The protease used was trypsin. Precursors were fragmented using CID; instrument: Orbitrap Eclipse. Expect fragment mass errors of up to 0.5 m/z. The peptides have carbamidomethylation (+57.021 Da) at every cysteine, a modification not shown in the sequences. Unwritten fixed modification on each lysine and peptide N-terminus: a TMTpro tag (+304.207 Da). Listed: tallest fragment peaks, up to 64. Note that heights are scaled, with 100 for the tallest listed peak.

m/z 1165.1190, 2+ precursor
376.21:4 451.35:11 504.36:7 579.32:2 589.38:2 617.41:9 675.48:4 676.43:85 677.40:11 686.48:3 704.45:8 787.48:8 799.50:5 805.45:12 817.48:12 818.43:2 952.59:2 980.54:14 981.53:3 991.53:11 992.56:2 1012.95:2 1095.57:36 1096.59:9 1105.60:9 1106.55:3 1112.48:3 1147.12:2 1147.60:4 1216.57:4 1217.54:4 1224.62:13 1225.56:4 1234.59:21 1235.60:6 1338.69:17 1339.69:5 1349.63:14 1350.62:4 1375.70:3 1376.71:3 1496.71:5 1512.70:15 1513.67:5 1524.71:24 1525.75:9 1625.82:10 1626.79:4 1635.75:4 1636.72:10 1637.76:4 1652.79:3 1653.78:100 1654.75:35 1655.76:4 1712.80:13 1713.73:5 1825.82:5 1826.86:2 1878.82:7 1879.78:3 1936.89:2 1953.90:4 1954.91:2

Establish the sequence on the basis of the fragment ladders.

For the precursor at m/z 1165.1190 in charge state 2+, the neutral mass is 2328.223 Da.

The y ions, taken from the C-terminus, build up from water plus a proton (19.018):
y1 451.35: +432.33 = K(+304.21)
y2 579.32: +127.97 = Q
y3 676.43: +97.11 = P
y4 805.45: +129.02 = E
y5 991.53: +186.08 = W
y6 1105.60: +114.07 = N
y7 1234.59: +128.99 = E
y8 1349.63: +115.04 = D
y9 1512.70: +163.07 = Y
y10 1625.82: +113.12 = L/I
y11 1712.80: +86.98 = S
y12 1825.82: +113.02 = L/I
y13 1953.90: +128.08 = Q
End of the y ladder to MH+: 375.33 = A with the terminal +304.21

b ions in order from the N-terminus, measured from a proton (1.007):
b1 376.21: +375.20 = A with the terminal +304.21
b2 504.36: +128.15 = Q
b3 617.41: +113.05 = L/I
b4 704.45: +87.04 = S
b5 817.48: +113.03 = L/I
b6 980.54: +163.06 = Y
b7 1095.57: +115.03 = D
b8 1224.62: +129.05 = E
b9 1338.69: +114.07 = N
b10 1524.71: +186.02 = W
b11 1653.78: +129.07 = E
b13 1878.82: +225.04 = tentatively P + Q, order unknown
MH+ minus water minus the last b ion: 432.40 = K(+304.21)

AQLSLYDENWEPQK, calculated mass 2328.225 Da, is the peptide that was matched. The steps do not tell L from I, so the letters chosen there are not shown by the ladders.

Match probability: 99%
Labelled peaks: 376.21: b1, 451.35: y1, 504.36: b2, 579.32: y2, 589.38: a3, 617.41: b3, 675.48: y8^2, 676.43: y3, 677.40: y3 13C, 686.48: b4-H2O, 704.45: b4, 787.48: y4-H2O, 799.50: b5-H2O, 805.45: y4, 817.48: b5, 818.43: b5 13C, 952.59: a6, 980.54: b6, 981.53: b6 13C, 991.53: y5, 992.56: y5 13C, 1095.57: b7, 1096.59: b7 13C, 1105.60: y6, 1106.55: y6 13C, 1216.57: y7-H2O, 1224.62: b8, 1225.56: b8 13C, 1234.59: y7, 1235.60: y7 13C, 1338.69: b9, 1339.69: b9 13C, 1349.63: y8, 1350.62: y8 13C, 1496.71: a10, 1512.70: y9, 1513.67: y9 13C, 1524.71: b10, 1525.75: b10 13C, 1625.82: y10, 1626.79: y10 13C, 1635.75: b11-H2O, 1636.72: b11-NH3, 1637.76: b11-NH3 13C, 1653.78: b11, 1654.75: b11 13C, 1712.80: y11, 1713.73: y11 13C, 1825.82: y12, 1826.86: y12 13C, 1878.82: b13, 1879.78: b13 13C, 1936.89: y13-NH3, 1953.90: y13, 1954.91: y13 13C